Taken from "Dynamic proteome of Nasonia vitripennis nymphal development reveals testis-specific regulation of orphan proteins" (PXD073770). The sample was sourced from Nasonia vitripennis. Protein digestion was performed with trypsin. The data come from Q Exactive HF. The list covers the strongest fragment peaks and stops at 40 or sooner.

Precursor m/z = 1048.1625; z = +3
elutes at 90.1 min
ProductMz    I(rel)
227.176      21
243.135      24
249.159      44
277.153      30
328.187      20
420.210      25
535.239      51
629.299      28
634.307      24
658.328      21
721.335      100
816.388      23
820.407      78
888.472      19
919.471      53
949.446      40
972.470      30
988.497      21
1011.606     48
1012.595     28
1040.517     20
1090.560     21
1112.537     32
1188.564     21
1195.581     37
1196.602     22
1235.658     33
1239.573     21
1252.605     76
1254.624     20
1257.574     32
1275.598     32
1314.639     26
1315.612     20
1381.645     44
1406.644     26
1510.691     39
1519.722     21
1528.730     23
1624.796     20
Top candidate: VLDVAC[Carbamidomethyl]GTGVDSTMLLEEGFEVVSVDASDK [0.99]
Calculated monoisotopic mass: 3141.4734 Da; Precursor error: -2.4 ppm; Explained intensity: 59%; Bond coverage: 17 of 29; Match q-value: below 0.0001; From protein: Glycine N-methyltransferase (A0A7M6UCS4); Residues: 60-89; Observed mass: 3141.466 Da
Peak annotations: int(LL) 227.176; int(LE) 243.135; b3 328.187; y4 420.210; y5 535.239; y6 634.307; b6 658.328; y7 721.335; b8 816.388; y8 820.407; y9 919.471; b10 972.470; y11 1195.581; y12 1252.605; b13-H2O 1257.574; b13 1275.598; y13 1381.645; b14 1406.644; y14 1510.691; b15 1519.722